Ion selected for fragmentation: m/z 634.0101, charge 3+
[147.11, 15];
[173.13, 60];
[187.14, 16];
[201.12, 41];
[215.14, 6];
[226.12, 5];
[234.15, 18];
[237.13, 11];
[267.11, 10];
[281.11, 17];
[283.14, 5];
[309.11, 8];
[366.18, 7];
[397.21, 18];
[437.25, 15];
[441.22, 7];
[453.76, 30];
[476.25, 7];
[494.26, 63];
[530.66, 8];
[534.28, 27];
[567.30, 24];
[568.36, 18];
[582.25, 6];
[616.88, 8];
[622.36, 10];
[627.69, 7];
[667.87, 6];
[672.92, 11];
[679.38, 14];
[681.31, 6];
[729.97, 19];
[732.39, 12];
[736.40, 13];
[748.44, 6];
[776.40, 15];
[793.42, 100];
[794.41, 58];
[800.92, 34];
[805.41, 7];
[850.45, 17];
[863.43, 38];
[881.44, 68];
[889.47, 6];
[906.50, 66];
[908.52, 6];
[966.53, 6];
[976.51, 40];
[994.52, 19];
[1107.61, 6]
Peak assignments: {"y7": 793.42, "b8": 881.44, "y8": 906.50, "y4": 494.26, "a2": 173.13, "b7": 794.41, "b2": 201.12, "b9-H2O": 976.51, "b8-H2O": 863.43, "y14++": 800.92, "y8++": 453.76, "y14+++": 534.28, "y15+++": 567.30, "b9": 994.52, "y2": 234.15, "y15++": 850.45, "y1": 147.11, "b4": 437.25, "b7-H2O": 776.40, "b6": 679.38, "y6": 736.40, "y13++": 732.39, "int. VH": 237.13, "int. HE": 267.11, "y5": 622.36, "int. VHE": 366.18, "b8++": 441.22, "y4-H2O": 476.25, "y12++": 667.87, "y8-NH3": 889.47, "a9": 966.53, "b10": 1107.61}
Putative peptide: SIVHEIDSILGNKPYSK
Estimated confidence: 99%
Other possibilities: none
Modified residues: none
Formula: C85H138N22O27
Calculated mass: 1899.0102 Da
Precursor error: -0.9 ppm
Share of listed intensity explained: 83%
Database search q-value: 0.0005
Protein match: Voltage-gated potassium channel subunit beta-2 (Kcnab2, P62482)
Cleavage: one end was not made by the enzyme
Residues whose order the peaks leave open: S1-I2, P14-Y15

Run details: Taxon: Mus musculus. Enzyme used for proteolysis: trypsin. Spectra from Q Exactive.